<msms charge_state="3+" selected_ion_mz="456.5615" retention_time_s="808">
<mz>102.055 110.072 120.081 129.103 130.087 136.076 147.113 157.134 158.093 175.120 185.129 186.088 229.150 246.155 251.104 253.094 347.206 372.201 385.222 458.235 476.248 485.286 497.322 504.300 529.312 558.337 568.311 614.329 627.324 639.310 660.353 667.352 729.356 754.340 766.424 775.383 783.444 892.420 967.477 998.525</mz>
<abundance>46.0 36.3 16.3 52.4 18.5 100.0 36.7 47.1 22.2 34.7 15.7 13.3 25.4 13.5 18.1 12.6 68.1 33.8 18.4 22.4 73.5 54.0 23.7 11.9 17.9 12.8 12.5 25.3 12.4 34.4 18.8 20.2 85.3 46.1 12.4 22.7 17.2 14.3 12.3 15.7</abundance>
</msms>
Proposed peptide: TRNIEDYETAR
Confidence: 0.99
PTMs: none
Chemical formula: C56H90N18O22
Calculated mass: 1366.6477 Da
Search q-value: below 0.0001
Protein's organism: Nitratidesulfovibrio vulgaris
Neutral mass: 1366.663 Da
Stretches of unproven order: T1-N3
Explained peaks: imm(E) 102.055 | imm(Y) 136.076 | y1-17 158.093 | y1 175.120 | y2 246.155 | y3 347.206 | b3 372.201 | y4-18 458.235 | y4 476.248 | b4 485.286 | b5 614.329 | y5 639.310 | b6 729.356 | y6 754.340 | b7 892.420

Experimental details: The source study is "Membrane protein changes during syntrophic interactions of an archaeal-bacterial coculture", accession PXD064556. Species listed for the study: Nitratidesulfovibrio vulgaris str. Hildenborough and Methanococcus maripaludis S2. Digestion of the proteins employed trypsin. Fragment spectra were generated by HCD and measured on Orbitrap Exploris 480.